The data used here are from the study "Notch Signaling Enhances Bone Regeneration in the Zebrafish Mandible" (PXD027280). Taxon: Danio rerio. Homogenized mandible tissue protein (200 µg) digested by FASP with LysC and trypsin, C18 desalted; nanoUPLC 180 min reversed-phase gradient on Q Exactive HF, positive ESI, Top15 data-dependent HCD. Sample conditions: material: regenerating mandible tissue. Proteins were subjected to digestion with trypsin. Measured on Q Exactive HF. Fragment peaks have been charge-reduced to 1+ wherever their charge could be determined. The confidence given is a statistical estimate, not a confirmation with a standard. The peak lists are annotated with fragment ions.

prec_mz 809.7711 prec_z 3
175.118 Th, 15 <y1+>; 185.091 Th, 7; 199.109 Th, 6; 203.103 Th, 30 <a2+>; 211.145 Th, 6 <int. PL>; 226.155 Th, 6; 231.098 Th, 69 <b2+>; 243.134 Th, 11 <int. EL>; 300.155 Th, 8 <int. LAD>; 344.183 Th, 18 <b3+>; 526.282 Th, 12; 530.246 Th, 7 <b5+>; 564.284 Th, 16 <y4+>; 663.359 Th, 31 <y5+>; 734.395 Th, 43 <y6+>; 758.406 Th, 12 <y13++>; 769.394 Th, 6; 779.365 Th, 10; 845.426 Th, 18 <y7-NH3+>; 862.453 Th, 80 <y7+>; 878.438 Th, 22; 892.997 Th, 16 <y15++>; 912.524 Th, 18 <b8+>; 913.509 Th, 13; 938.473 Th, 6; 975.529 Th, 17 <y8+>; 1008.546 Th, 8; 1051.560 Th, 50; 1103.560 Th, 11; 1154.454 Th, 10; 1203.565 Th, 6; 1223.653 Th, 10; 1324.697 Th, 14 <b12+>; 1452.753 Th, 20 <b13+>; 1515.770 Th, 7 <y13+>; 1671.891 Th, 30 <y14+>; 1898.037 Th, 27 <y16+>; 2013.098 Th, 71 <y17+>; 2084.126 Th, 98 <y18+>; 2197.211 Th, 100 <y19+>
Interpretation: TELADLLRPLSDQIQAVQNFR
Posterior probability: 99%
Formula: C106H175N31O34
Calculated monoisotopic mass: 2426.2918 Da
Matched intensity: 81%
Backbone bonds with an ion: 14 of 20
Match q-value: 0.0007
Observed mass: 2426.291 Da
Stretches of unproven order: T1-E2, P9-D12, Q18-F20